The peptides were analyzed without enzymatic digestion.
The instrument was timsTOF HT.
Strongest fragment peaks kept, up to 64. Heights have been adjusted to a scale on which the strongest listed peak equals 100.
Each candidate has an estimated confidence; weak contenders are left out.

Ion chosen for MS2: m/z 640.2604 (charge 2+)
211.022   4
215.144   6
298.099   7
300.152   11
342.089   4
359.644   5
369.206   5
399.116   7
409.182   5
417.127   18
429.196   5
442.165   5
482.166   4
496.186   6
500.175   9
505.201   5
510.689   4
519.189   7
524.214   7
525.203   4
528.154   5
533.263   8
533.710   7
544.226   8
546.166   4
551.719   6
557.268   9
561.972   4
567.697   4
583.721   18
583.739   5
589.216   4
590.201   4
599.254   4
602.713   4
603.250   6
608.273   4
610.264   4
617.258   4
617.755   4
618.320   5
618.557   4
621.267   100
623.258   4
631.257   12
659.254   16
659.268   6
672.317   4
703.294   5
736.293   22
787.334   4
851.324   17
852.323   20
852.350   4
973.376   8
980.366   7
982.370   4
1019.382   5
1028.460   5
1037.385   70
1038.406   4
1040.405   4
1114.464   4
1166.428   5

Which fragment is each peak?
409.182 y3
524.214 y4
621.267 y5
736.293 y6
851.324 y7
980.366 y8
1037.385 y9
519.189 y9 2+
1166.428 y10
583.721 y10 2+
300.152 b3
429.196 b4
544.226 b5
659.254 b6
1114.464 b10
557.268 y5-CH4SO
603.250 y5-H2O
359.644 y6-H2O 2+
482.166 y8-NH3 2+
1019.382 y9-H2O
510.689 y9-NH3 2+
551.719 y10-CH4SO 2+
631.257 p-H2O 2+
417.127 internal GEDD

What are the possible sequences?
LEGEDDPDRSM(+15.99) (99%)

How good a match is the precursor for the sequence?
m/z calculated: 640.2590. Resulting error: +2.2 ppm.

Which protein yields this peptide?
Chromogranin-A (Chga, P26339), residues 374 to 384.